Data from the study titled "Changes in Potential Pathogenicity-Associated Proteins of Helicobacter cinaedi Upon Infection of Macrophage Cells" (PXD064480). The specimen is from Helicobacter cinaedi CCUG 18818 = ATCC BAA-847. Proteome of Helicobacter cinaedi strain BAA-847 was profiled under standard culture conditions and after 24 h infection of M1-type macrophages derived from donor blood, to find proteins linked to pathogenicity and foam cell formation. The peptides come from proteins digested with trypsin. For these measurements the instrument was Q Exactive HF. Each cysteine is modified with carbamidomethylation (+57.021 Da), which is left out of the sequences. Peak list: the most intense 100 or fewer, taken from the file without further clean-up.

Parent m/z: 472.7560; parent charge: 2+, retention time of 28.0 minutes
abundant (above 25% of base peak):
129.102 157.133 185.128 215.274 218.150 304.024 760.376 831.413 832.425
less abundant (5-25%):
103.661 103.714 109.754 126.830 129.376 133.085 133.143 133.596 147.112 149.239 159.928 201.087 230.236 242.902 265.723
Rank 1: LAEENAVAK, probability 99%
Theoretical neutral mass: 943.4975 Da
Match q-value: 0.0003
From protein: histidine kinase (cheA, A0AAI8QHY6)
Residues: 648-656
Precursor neutral mass: 943.497 Da
Order not shown by the fragments: E3-V7
Ions assigned: 129.102 y1-H2O+, 147.112 y1+, 157.133 a2+, 185.128 b2+, 201.087 internal-AE, 218.150 y2+, 760.376 y7+, 831.413 y8+